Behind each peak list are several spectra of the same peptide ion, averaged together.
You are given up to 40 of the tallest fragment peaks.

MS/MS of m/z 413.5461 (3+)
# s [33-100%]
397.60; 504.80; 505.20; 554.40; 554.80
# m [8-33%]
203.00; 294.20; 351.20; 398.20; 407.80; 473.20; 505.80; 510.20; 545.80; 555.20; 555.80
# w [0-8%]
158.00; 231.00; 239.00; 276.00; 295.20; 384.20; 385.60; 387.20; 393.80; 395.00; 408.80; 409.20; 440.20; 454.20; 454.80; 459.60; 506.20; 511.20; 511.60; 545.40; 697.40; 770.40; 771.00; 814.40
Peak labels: {"504.80": "y(8)++", "554.40": "y(9)++", "294.20": "y(2)+", "407.80": "precursor-H2O+++", "203.00": "a(2)+", "510.20": "y(4)+", "473.20": "b(8)++", "454.20": "y(7)++", "231.00": "b(2)+", "770.40": "y(6)+", "511.20": "y(4)+ iso1"}
ID: MVTHFISEFK [near certain, 99%]
PTMs: none
Elemental formula: C58H87N13O15S
Calculated mass: 1237.6165 Da
Matched intensity: 45%
Order not shown by the fragments: F5-I6, S7-E8, F9-K10

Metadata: The biological source of the sample is Danio rerio. Fragmentation technique: CID. The fragment scans are low resolution (about ±0.5 m/z).